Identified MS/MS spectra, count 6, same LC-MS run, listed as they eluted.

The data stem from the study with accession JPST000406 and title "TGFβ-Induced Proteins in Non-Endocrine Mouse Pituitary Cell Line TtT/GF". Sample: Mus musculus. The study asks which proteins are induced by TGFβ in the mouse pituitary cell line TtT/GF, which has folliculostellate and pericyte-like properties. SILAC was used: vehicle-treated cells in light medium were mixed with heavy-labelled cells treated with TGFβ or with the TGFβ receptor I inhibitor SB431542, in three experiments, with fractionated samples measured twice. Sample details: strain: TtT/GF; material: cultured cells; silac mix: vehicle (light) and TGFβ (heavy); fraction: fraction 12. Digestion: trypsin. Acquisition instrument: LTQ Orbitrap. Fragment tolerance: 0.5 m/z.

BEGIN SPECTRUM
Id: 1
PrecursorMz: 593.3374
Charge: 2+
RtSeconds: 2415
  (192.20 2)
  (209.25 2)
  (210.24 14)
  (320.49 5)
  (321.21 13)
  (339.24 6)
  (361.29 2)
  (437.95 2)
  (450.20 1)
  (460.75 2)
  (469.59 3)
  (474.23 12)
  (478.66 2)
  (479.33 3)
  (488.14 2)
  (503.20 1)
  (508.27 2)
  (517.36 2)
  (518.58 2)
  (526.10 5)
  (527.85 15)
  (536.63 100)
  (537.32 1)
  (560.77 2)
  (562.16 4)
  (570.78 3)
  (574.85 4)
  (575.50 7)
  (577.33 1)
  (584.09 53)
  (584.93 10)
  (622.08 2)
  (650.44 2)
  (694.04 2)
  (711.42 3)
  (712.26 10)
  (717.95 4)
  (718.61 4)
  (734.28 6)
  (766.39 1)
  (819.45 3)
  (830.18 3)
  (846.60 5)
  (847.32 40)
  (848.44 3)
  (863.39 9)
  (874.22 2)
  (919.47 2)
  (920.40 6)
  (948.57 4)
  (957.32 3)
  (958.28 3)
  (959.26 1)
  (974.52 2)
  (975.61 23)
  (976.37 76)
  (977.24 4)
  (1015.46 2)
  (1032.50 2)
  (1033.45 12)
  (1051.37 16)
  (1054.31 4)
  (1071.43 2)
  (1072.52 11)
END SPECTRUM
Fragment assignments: 192.20 y2-H2O, 210.24 y2, 321.21 y3-H2O, 339.24 y3, 474.23 b4, 527.85 y9-H2O(2+), 536.63 y9(2+), 584.09 precursor-H2O(2+), 712.26 y6, 819.45 a7, 847.32 b7, 848.44 b7 isotope, 957.32 y8-H2O, 975.61 y8, 976.37 b8, 977.24 b8 isotope, 1033.45 b9, 1072.52 y9
Ranking:
1. IPTR[+6.0201]PFEEGK[+6.0201]: 99%
Chemical formula: C41[13C]12H84N14O16
Matched intensity: 72%
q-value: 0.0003
Protein's organism: Mus musculus

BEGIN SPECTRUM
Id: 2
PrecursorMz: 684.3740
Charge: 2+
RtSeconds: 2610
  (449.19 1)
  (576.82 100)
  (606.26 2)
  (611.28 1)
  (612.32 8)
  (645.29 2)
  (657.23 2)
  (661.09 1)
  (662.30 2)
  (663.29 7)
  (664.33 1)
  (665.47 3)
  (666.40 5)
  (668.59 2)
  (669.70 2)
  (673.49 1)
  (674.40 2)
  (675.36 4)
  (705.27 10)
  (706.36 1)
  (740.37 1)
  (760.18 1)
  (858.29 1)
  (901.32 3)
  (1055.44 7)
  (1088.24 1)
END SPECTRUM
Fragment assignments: 576.82 y11(2+), 612.32 y12(2+), 663.29 b8, 664.33 b8 isotope, 675.36 precursor-H2O(2+), 705.27 y6, 706.36 y6 isotope, 901.32 y8, 1055.44 y10
Ranking:
1. GSAPPGPVPEGQIR[+6.0201]: 90%
Chemical formula: C53[13C]6H96N18O19
Matched intensity: 83%
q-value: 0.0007
Protein's organism: Mus musculus

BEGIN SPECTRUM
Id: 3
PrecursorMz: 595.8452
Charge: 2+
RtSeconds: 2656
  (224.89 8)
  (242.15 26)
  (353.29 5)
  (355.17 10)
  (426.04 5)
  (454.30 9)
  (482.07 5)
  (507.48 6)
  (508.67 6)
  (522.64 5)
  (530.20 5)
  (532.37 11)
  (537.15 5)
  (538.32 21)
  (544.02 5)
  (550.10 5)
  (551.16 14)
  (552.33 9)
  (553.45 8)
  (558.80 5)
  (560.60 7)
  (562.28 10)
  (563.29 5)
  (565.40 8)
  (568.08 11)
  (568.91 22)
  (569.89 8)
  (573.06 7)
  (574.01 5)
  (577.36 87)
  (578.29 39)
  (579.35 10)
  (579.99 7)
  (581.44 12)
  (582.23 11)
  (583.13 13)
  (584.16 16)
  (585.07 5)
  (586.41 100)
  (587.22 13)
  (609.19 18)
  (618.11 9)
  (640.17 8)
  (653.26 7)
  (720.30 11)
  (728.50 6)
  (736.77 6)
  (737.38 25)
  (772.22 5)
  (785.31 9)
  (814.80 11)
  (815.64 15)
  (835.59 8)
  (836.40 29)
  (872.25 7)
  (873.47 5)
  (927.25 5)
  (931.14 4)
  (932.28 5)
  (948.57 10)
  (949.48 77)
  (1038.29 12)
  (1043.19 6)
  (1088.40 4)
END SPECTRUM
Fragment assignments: 224.89 b2-NH3, 242.15 b2, 353.29 y3, 355.17 b3, 454.30 b4, 538.32 y5, 565.40 b5-NH3, 586.41 precursor-H2O(2+), 609.19 y6, 653.26 b6, 720.30 y7-NH3, 737.38 y7, 836.40 y8, 949.48 y9
Ranking:
1. LQLVQAGQAEK[+6.0201]: 99%
Chemical formula: C45[13C]6H89N15O17
Matched intensity: 41%
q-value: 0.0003

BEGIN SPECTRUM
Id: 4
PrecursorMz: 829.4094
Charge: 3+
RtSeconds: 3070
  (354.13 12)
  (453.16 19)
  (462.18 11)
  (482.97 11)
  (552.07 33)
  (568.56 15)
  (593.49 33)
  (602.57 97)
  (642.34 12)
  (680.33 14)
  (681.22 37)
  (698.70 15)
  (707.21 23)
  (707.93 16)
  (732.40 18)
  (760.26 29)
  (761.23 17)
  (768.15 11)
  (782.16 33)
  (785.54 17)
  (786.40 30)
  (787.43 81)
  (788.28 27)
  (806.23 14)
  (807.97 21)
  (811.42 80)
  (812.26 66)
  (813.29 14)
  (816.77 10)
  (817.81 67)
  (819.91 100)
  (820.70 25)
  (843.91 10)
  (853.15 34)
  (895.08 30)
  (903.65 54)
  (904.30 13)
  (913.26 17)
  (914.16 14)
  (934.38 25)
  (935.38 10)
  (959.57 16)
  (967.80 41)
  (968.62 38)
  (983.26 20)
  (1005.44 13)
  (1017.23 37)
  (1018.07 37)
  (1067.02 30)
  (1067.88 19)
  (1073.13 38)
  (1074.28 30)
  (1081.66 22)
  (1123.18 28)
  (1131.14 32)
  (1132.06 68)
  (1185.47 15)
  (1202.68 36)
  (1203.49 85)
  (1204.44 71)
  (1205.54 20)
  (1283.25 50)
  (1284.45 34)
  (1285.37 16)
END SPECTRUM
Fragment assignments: 354.13 b3, 453.16 b4, 462.18 y4, 552.07 b5, 602.57 y12(2+) or y17(3+), 642.34 b11(2+), 681.22 b6, 707.21 y14(2+), 732.40 y7 or b13-H2O(2+), 782.16 b7, 787.43 y15(2+), 843.91 y16-H2O(2+), 853.15 y16(2+), 903.65 y17(2+), 913.26 b8, 934.38 y9, 935.38 y9 isotope, 967.80 y18(2+), 1005.44 y10, 1017.23 y19(2+), 1067.02 y20(2+), 1073.13 b9, 1074.28 b9 isotope, 1081.66 b20(2+), 1132.06 b21(2+), 1203.49 y12, 1204.44 y12 isotope, 1283.25 b11
Ranking:
1. SHEVVETMC[+57.0215]PLPTATTGNVHTAK[+6.0201]: 99%
Chemical formula: C98[13C]6H170N30O36S2
Matched intensity: 50%
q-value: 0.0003
Protein's organism: Mus musculus

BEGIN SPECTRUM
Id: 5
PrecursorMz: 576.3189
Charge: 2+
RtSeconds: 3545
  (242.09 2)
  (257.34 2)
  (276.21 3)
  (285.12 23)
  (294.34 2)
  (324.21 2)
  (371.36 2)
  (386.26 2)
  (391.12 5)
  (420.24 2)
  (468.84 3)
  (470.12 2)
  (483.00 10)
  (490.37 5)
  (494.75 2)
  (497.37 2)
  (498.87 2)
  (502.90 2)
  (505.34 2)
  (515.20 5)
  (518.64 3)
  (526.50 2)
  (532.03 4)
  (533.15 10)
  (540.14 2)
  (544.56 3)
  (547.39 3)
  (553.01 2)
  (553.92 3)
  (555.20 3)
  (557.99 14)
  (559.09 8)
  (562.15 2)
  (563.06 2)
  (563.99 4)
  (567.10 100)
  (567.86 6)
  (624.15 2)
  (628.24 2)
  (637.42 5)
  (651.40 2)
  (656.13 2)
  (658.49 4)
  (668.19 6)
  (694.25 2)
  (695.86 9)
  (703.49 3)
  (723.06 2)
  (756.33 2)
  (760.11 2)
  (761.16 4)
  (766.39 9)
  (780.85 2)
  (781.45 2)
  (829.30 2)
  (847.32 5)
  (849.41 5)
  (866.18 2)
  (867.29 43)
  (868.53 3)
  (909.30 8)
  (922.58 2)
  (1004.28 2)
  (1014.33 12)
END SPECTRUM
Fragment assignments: 276.21 y2-H2O, 285.12 b2, 386.26 b3, 391.12 y3, 490.37 y4, 515.20 b4, 567.10 precursor-H2O(2+), 637.42 y5, 761.16 b6, 766.39 y6, 849.41 y7-H2O, 867.29 y7, 1014.33 y8
Ranking:
1. HFTEFVPLR[+6.0201]: 99%
Chemical formula: C49[13C]6H80N14O13
Matched intensity: 56%
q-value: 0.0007
Protein's organism: Mus musculus

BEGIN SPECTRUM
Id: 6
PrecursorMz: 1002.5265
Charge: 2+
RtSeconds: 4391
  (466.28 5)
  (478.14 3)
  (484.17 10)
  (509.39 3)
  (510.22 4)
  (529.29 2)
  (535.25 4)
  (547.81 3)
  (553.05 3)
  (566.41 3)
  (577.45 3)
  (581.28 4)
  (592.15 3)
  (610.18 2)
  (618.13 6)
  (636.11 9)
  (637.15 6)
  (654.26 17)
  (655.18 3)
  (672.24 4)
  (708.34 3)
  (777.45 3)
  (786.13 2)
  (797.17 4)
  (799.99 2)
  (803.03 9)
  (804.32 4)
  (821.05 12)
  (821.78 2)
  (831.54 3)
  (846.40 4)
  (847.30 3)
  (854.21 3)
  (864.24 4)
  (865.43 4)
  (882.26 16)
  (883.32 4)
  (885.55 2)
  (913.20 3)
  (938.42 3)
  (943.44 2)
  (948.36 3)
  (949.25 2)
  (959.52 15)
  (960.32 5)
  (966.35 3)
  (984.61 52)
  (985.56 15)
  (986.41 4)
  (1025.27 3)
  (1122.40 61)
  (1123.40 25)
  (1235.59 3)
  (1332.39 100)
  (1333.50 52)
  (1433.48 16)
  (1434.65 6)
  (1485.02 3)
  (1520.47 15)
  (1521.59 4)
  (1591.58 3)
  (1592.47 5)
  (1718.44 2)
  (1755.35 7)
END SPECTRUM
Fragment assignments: 484.17 b5, 510.22 y4, 553.05 b6-H2O, 581.28 y5, 618.13 y11(2+), 654.26 b7-H2O, 655.18 b7-H2O isotope, 672.24 b7, 797.17 y7, 864.24 b9-H2O, 882.26 b9, 883.32 b9 isotope, 1025.27 y9, 1122.40 y10, 1123.40 y10 isotope, 1235.59 y11, 1332.39 y12, 1333.50 y12 isotope, 1433.48 y13, 1434.65 y13 isotope, 1520.47 y14, 1521.59 y14 isotope
Ranking:
1. TPTLASTPIPPMSEAPYPK[+6.0201]: 99%
Chemical formula: C85[13C]6H144N20O28S
Matched intensity: 61%
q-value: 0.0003
Protein's organism: Mus musculus